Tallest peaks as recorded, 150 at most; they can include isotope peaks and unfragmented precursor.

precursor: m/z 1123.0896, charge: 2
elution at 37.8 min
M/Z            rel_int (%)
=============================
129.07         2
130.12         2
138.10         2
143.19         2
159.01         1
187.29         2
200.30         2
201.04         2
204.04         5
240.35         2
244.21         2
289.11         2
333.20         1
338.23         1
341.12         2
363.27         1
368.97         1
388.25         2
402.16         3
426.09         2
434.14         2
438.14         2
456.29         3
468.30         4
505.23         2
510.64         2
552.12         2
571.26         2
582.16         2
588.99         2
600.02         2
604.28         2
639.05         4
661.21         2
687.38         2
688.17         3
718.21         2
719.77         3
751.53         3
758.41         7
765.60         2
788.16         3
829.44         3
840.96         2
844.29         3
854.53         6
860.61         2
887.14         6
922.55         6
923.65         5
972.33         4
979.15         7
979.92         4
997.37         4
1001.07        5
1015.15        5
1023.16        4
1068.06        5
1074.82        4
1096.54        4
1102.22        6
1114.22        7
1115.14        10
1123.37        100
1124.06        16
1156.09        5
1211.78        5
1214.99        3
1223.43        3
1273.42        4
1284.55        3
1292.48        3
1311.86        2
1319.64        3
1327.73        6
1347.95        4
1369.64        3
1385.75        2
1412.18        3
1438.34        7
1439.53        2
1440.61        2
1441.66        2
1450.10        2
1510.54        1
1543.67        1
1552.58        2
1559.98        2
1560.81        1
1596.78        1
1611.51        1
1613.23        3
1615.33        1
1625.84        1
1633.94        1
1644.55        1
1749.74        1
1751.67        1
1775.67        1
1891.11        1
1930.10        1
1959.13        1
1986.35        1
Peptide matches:
1. ISVRFQEYHIQQNEALAAK 99%
Calculated monoisotopic mass: 2244.1651 Da | Error: -0.2 ppm | Cleavages seen: 7 of 18 | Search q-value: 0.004 | Protein match: Mitochondrial import inner membrane translocase subunit Tim9 (Timm9, Q9WV98) | Residues: 63-81 | Protein's organism: Mus musculus
Annotated peaks:
201.04	b2
289.11	y3
402.16	y4
438.14	b4-H2O
456.29	b4
844.29	y8
922.55	b15²⁺
972.33	y9
1114.22	precursor-H2O²⁺
1273.42	b10
1385.75	y12

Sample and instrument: The biological material was derived from Mus musculus. The sample: strain: Swiss; material: brain synaptic membrane fraction; time: postnatal day 15; extract: co-immunoprecipitation, on-bead tryptic digest. Digestion was done with trypsin. These are HCD spectra acquired on Orbitrap Fusion. Low-resolution MS/MS; allow 0.5 m/z on fragment masses.